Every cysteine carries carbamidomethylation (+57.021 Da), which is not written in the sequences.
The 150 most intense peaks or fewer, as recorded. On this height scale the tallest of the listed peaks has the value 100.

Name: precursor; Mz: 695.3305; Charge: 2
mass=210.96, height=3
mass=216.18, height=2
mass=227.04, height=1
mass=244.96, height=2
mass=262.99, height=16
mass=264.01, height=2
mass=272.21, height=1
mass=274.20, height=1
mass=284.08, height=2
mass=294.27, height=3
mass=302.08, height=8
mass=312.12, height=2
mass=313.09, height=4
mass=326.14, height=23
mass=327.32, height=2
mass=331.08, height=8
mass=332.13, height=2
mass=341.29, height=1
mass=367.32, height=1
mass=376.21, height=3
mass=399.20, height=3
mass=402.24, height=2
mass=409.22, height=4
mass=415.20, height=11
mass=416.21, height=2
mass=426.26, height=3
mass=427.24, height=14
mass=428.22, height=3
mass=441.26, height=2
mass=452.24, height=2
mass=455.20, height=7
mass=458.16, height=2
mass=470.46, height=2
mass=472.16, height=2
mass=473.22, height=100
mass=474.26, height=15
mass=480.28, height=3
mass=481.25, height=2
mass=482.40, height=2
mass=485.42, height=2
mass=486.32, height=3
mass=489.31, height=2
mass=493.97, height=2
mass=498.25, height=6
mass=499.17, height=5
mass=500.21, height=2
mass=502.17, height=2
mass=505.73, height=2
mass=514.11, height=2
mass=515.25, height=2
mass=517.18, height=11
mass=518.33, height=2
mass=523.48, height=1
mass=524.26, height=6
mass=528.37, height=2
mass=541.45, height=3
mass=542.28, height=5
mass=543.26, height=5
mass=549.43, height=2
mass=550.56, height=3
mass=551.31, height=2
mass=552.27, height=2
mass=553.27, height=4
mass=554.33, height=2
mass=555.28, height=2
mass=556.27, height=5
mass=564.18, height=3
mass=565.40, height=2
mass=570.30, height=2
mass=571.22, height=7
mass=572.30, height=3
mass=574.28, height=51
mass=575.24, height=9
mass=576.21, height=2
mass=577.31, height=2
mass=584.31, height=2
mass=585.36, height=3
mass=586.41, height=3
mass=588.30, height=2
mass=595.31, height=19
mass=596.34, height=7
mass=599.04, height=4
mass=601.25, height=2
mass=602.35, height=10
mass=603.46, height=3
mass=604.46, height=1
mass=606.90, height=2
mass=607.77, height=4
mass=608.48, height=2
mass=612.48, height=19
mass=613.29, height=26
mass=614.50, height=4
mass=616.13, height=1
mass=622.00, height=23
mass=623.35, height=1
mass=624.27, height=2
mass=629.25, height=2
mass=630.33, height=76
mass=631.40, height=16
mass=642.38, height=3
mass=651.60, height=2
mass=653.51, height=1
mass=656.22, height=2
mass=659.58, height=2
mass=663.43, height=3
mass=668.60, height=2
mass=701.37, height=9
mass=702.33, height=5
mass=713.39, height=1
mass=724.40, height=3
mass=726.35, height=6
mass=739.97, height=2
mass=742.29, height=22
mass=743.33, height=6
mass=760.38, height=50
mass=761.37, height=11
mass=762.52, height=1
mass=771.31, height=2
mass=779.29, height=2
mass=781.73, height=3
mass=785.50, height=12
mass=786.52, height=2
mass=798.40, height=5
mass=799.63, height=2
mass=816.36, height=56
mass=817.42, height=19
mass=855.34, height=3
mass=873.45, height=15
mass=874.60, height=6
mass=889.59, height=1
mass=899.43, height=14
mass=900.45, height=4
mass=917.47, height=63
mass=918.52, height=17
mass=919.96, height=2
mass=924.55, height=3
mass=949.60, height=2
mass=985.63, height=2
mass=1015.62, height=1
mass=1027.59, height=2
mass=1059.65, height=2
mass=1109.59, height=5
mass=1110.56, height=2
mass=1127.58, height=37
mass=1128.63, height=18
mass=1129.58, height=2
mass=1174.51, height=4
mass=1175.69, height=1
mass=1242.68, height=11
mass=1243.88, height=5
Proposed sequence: SKDWIADTPLDE
Estimated probability: 99%
PTMs: none
Formula: C61H92N14O23
Error: +0.3 ppm
Bonds covered: 10 of 11
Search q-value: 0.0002
Source protein: Putative alpha,alpha-trehalose-phosphate synthase [UDP-forming] 106 kDa subunit (SPAC2E11.16c, O14081)
Location: 37-48
Organism: Schizosaccharomyces pombe
Observed mass: 1388.646 Da
Order taken from the database: S1-K2
Matched peaks: {"473.22": "y4", "630.33": "b5", "917.47": "b8", "816.36": "b7", "574.28": "y5", "760.38": "y7", "1127.58": "b10", "613.29": "b5-NH3", "622.00": "b11 2+", "742.29": "y7-H2O", "817.42": "b7 13C", "1128.63": "b10 13C", "918.52": "b8 13C", "262.99": "y2", "631.40": "b5 13C", "474.26": "y4 13C", "873.45": "y8", "899.43": "b8-H2O", "517.18": "b4", "761.37": "y7 13C", "1242.68": "b11", "602.35": "a5", "701.37": "b6", "575.24": "y5 13C", "331.08": "b3", "455.20": "y4-H2O", "743.33": "y7-H2O 13C", "874.60": "y8 13C", "1109.59": "b10-H2O", "1243.88": "b11 13C", "702.33": "b6 13C", "556.27": "y5-H2O", "798.40": "b7-H2O", "313.09": "b3-H2O", "1174.51": "y10", "376.21": "y3", "855.34": "y8-H2O", "489.31": "a4", "518.33": "b4 13C", "1175.69": "y10 13C"}

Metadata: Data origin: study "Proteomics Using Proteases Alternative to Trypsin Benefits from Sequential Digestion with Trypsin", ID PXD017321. Material from Schizosaccharomyces pombe OY26 was analysed. Sample conditions: strain: oy26; material: whole cell lysate; extract: in-gel digest with GluC. The enzyme used for digestion was Glu-C. Which instrument and fragmentation? LTQ Orbitrap Elite and CID. Expect fragment mass errors of up to 0.5 m/z.